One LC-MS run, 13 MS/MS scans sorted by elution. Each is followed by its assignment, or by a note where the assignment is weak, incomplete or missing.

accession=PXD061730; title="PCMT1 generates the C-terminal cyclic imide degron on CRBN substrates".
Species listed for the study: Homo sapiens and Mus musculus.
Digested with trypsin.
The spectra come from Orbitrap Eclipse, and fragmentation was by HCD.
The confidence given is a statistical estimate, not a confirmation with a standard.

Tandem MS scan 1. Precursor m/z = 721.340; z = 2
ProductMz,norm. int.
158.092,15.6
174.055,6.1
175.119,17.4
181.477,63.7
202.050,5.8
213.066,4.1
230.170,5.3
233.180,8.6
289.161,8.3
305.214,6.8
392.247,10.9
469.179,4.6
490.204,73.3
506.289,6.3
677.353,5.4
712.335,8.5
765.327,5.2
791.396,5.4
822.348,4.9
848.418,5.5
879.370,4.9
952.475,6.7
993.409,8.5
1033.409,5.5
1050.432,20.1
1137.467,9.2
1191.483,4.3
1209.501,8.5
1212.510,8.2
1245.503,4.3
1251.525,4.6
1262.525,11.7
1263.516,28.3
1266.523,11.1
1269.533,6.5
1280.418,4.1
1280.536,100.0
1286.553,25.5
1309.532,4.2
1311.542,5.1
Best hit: (+304.21)-SGGGGGGGGSW(+31.99)GGR 90%
Explained intensity: 38% | Protein's organism: Mus musculus | Residues whose order the peaks leave open: S10-W11
Fragment assignments: 490.204 is y4-NH3; 1050.432 is y13; 175.119 is y1; 158.092 is y1-NH3; 392.247 is b1; 993.409 is y12; 712.335 is prec-H2O++; 289.161 is y3; 305.214 is whole tag; 506.289 is b3; 1033.409 is y13-NH3; 848.418 is b9; 791.396 is b8; 677.353 is b6; 765.327 is y8; 879.370 is y10; 822.348 is y9

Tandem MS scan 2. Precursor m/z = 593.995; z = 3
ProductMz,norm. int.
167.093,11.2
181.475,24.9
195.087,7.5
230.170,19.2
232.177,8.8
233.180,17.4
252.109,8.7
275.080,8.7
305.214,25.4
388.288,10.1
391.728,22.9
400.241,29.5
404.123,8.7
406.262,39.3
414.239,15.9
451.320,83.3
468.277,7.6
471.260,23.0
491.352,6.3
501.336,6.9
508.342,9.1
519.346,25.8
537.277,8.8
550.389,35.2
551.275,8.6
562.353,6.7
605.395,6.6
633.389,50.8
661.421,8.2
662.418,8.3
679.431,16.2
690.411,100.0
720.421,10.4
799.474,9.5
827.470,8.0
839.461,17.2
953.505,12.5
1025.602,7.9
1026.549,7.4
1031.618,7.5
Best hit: (+304.21)-TINGHNC(+57.02)EVK(+304.21) 99%
Explained intensity: 75% | Residues whose order the peaks leave open: none
Fragment assignments: 690.411 is b4; 451.320 is y1; 633.389 is b3; 406.262 is b1; 550.389 is y2; 519.346 is b2; 305.214 is whole tag; 471.260 is b6++; 839.461 is y4; 679.431 is y3; 414.239 is b5++; 953.505 is y5; 167.093 is GH-CO internal; 799.474 is a5; 537.277 is y6-NH3++; 252.109 is HN internal; 275.080 is NC(+57.02) internal; 404.123 is NC(+57.02)E internal; 551.275 is b7++; 662.418 is a4; 661.421 is y3-H2O; 827.470 is b5; 195.087 is GH internal; 501.336 is b2-H2O; 605.395 is a3; 491.352 is a2

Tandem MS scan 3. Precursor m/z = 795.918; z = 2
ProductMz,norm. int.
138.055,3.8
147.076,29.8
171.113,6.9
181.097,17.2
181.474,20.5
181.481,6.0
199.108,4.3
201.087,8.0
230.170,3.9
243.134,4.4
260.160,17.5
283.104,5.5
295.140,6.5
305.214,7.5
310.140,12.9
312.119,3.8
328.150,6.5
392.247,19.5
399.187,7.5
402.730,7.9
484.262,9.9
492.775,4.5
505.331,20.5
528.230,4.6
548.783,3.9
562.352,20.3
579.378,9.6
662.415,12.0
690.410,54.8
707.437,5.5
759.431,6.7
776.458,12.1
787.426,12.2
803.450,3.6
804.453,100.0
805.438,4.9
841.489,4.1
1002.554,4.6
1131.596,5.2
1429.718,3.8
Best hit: (+304.21)-SLGQNPTEAELQ 99%
Explained intensity: 77% | Residues whose order the peaks leave open: P6-T7, A9-E10
Fragment assignments: 804.453 is b5; 690.410 is b4; 147.076 is y1; 505.331 is b2; 562.352 is b3; 392.247 is b1; 260.160 is y2; 181.097 is PT-H2O internal; 310.140 is PTE-H2O internal; 787.426 is b5-NH3; 776.458 is a5; 662.415 is a4; 201.087 is EA internal; 305.214 is whole tag; 399.187 is PTEA internal; 171.113 is LG internal; 328.150 is PTE internal; 1131.596 is b8; 528.230 is PTEAE internal; 1002.554 is b7; 243.134 is y2-NH3; 199.108 is PT internal

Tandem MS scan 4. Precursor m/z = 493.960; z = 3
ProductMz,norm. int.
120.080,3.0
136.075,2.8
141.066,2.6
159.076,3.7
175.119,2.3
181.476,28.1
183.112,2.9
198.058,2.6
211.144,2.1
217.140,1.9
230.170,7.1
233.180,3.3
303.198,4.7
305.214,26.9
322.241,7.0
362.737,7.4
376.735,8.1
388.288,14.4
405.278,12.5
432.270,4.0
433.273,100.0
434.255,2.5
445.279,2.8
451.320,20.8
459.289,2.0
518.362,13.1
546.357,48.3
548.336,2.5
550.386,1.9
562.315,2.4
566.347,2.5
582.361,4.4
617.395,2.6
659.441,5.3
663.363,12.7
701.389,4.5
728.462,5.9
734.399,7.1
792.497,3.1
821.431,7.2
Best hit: (+304.21)-QILSAD(-18.01)DK(+304.21) 75%; alternatively (+304.21)-QILSADD(-18.01)K(+304.21) 10%
Fragment assignments (best match): 433.273 is b1; 546.357 is b2; 305.214 is whole tag; 451.320 is y1; 518.362 is a2; 663.363 is y3; 405.278 is a1; 821.431 is y5; 734.399 is y4; 728.462 is b4-H2O; 659.441 is b3; 159.076 is SA internal; 141.066 is SA-H2O internal; 566.347 is y2; 548.336 is y2-H2O

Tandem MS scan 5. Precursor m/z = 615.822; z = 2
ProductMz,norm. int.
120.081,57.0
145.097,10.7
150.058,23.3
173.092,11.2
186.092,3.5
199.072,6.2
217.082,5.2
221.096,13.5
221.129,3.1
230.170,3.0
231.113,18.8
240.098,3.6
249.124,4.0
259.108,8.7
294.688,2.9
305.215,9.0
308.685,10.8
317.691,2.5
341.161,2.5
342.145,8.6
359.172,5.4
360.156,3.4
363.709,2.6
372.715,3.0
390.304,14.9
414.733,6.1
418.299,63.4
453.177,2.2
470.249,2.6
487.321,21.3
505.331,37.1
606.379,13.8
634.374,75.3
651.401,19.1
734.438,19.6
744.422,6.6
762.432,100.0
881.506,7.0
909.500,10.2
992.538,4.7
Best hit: (+304.21)-ISEQFTAM 99%
Explained intensity: 86% | Residues whose order the peaks leave open: none
Fragment assignments: 762.432 is b4; 634.374 is b3; 418.299 is b1; 120.081 is F immonium; 505.331 is b2; 150.058 is y1; 487.321 is b2-H2O; 734.438 is a4; 231.113 is FT-H2O internal; 390.304 is a1; 606.379 is a3; 221.096 is y2; 173.092 is TA internal; 145.097 is TA-CO internal; 909.500 is b5; 305.215 is whole tag; 881.506 is a5; 744.422 is b4-H2O; 199.072 is SE-H2O internal; 217.082 is SE internal; 992.538 is b6-H2O; 249.124 is FT internal; 221.129 is FT-CO internal

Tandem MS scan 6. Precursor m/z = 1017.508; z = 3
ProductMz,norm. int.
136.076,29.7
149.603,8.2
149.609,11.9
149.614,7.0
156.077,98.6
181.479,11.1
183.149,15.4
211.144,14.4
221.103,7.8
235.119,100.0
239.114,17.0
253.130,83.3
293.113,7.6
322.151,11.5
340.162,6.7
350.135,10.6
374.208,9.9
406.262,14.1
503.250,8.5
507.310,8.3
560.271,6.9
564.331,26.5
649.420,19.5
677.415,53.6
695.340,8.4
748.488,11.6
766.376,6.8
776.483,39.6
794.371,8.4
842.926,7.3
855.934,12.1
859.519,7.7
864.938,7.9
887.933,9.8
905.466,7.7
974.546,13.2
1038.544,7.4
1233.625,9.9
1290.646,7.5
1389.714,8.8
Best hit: (+304.21)-TTGIVM(+15.99)DSGDGVTHTVPIYEGYALPH 90%
Explained intensity: 87% | Residues whose order the peaks leave open: M6-D7, S8-L24
Fragment assignments: 235.119 is y2-H2O; 156.077 is y1; 253.130 is y2; 677.415 is b4; 776.483 is b5; 136.076 is Y immonium; 564.331 is b3; 649.420 is a4; 239.114 is TH internal; 183.149 is PI-CO internal; 211.144 is PI internal; 406.262 is b1; 974.546 is b7-CH4SO; 748.488 is a5; 322.151 is THT-H2O internal; 350.135 is YEG internal; 1233.625 is b10-CH4SO; 374.208 is PIY internal; 887.933 is b15-H2O++; 1389.714 is b12-CH4SO; 503.250 is PIYE internal; 507.310 is b2; 221.103 is TH-H2O internal; 859.519 is b6-CH4SO; 293.113 is YE internal; 1290.646 is b11-CH4SO; 1038.544 is b7; 560.271 is PIYEG internal; 340.162 is THT internal

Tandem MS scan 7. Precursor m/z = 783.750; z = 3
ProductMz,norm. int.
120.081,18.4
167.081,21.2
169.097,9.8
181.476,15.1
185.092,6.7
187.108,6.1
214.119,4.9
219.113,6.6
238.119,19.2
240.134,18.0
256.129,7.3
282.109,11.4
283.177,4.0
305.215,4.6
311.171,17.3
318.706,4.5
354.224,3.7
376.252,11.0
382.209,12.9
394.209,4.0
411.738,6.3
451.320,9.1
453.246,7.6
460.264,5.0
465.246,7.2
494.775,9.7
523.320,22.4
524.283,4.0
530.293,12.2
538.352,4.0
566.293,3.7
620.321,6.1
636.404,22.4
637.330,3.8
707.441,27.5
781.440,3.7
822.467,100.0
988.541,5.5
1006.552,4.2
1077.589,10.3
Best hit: (+304.21)-AFLADPSAFAAAAPAAAATTAAP 90%
Explained intensity: 74% | Protein's organism: Mus musculus | Residues whose order the peaks leave open: P6-S7, F9-A21, A22-P23
Fragment assignments: 822.467 is b5; 707.441 is b4; 523.320 is b2; 636.404 is b3; 167.081 is PS-H2O internal; 238.119 is PSA-H2O internal; 120.081 is F immonium; 240.134 is y3-H2O; 311.171 is AAAP internal; 382.209 is PAAAA internal; 376.252 is b1; 1077.589 is b8; 169.097 is y2-H2O; 256.129 is PSA internal; 185.092 is PS internal; 219.113 is AF internal; 187.108 is y2; 988.541 is b7-H2O; 214.119 is AAA internal; 305.215 is whole tag; 1006.552 is b7

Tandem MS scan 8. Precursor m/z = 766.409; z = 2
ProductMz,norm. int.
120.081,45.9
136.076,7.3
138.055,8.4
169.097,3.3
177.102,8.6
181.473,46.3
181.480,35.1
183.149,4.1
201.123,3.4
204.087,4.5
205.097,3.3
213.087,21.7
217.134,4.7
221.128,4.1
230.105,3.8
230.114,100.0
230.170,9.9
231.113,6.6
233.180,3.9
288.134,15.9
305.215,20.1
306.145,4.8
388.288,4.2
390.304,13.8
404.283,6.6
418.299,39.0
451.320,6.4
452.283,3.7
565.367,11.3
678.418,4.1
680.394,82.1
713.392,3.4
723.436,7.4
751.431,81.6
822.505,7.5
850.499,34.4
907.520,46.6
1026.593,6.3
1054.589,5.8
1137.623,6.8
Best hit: (+304.21)-IFDAVGFTFPN 99%
Explained intensity: 76% | Residues whose order the peaks leave open: T8-F9, P10-N11
Fragment assignments: 230.114 is y2; 680.394 is b3; 751.431 is b4; 907.520 is b6; 120.081 is F immonium; 418.299 is b1; 850.499 is b5; 213.087 is y2-NH3; 305.215 is whole tag; 288.134 is GFT-H2O internal; 390.304 is a1; 565.367 is b2; 177.102 is GF-CO internal; 822.505 is a5; 723.436 is a4; 1137.623 is b8-H2O; 1026.593 is a7; 1054.589 is b7; 306.145 is GFT internal; 205.097 is GF internal

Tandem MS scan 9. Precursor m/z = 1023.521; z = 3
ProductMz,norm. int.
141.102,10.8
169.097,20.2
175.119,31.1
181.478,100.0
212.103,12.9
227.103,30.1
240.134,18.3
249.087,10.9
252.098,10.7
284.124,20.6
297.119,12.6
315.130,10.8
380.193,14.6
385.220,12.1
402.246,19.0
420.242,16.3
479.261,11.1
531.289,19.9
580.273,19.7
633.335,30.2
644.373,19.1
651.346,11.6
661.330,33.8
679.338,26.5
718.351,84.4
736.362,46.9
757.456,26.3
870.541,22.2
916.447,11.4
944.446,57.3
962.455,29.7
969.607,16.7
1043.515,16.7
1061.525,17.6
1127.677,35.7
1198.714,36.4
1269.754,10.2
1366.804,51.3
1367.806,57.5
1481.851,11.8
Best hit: unidentified

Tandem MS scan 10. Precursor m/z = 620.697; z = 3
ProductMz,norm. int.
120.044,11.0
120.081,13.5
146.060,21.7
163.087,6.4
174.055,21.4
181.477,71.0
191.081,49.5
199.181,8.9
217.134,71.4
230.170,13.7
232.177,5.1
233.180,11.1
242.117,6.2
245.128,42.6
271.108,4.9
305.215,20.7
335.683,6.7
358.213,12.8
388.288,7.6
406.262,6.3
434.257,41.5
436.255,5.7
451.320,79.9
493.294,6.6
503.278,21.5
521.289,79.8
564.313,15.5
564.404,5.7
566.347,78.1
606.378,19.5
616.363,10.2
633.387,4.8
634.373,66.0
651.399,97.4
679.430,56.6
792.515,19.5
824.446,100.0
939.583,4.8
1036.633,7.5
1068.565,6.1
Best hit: (+304.21)-ESLW(+3.99)PFLIDK(+304.21) 90%
Explained intensity: 67% | Residues whose order the peaks leave open: none
Fragment assignments: 824.446 is b4; 451.320 is y1; 521.289 is b2; 566.347 is y2; 217.134 is PF-CO internal; 634.373 is b3; 679.430 is y3; 245.128 is PF internal; 434.257 is b1; 503.278 is b2-H2O; 305.215 is whole tag; 792.515 is y4; 606.378 is a3; 120.081 is F immonium; 358.213 is PFL internal; 616.363 is b3-H2O; 1036.633 is y6; 493.294 is a2; 406.262 is a1; 1068.565 is b6; 939.583 is y5

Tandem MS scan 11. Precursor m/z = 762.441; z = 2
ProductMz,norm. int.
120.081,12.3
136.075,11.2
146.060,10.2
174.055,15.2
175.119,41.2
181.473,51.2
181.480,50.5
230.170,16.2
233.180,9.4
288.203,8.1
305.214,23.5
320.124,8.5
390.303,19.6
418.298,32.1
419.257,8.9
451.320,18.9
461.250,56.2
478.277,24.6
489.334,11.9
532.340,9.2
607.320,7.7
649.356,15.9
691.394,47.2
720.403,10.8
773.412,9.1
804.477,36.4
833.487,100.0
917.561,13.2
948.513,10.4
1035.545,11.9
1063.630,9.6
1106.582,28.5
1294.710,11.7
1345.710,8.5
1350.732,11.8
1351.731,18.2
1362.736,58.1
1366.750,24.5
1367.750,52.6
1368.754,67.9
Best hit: (+304.21)-LASDLLEW(+3.99)IR 90%
Explained intensity: 50% | Residues whose order the peaks leave open: none
Fragment assignments: 833.487 is y6; 461.250 is y3-NH3; 691.394 is b4; 175.119 is y1; 804.477 is b5; 418.298 is b1; 1106.582 is y9; 478.277 is y3; 305.214 is whole tag; 390.303 is a1; 917.561 is b6; 489.334 is b2; 1035.545 is y8; 720.403 is y5; 948.513 is y7; 320.124 is EW(+3.99) internal; 288.203 is y2; 607.320 is y4

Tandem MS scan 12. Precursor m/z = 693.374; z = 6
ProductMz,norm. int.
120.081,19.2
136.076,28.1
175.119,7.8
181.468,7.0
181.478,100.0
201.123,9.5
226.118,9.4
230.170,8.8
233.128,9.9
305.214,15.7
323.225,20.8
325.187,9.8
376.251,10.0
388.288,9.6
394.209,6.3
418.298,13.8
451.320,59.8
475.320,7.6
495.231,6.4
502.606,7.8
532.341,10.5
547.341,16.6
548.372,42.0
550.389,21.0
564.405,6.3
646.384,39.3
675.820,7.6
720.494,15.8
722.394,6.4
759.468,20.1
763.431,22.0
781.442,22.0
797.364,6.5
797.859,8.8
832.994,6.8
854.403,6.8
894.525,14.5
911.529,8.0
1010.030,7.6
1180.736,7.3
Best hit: (+304.21)-AVGNIVTGTDEQTQVVLN(+0.98)C(+57.02)DALSHFPALLTHPK(+304.21) 45%; alternatively (+304.21)-AVGNIVTGTDEQTQVVLNC(+57.02)DALSHFPALLTHPK(+304.21) isolated at M+1 15%; alternatively (+304.21)-AVGNIVTGTDEQ(+0.98)TQVVLNC(+57.02)DALSHFPALLTHPK(+304.21) 15%; alternatively (+304.21)-AVGNIVTGTDEQTQ(+0.98)VVLNC(+57.02)DALSHFPALLTHPK(+304.21) 15%
Fragment assignments (best match): 451.320 is y1; 548.372 is y2; 646.384 is b4; 759.468 is b5; 120.081 is F immonium; 305.214 is whole tag; 532.341 is b3; 376.251 is b1; 475.320 is b2; 1180.736 is y8; 832.994 is y12++

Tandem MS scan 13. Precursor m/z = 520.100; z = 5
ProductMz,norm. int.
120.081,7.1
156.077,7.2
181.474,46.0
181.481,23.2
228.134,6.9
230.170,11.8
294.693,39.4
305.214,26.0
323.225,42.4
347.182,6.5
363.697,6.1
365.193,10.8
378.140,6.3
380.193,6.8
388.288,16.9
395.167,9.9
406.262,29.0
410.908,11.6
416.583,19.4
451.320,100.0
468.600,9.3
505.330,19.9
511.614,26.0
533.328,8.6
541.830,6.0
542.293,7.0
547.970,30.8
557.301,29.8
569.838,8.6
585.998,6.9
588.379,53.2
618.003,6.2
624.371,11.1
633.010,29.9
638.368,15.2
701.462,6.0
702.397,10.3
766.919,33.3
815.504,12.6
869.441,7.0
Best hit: (+304.21)-SAINEVVTREYTINIHK(+304.21) isolated at M+1 60%; alternatively (+304.21)-SAIN(+0.98)EVVTREYTINIHK(+304.21) 10%
Fragment assignments (best match): 451.320 is y1; 588.379 is y2; 294.693 is y2++; 305.214 is whole tag; 815.504 is y4; 365.193 is NIH internal; 702.397 is b10++; 701.462 is y3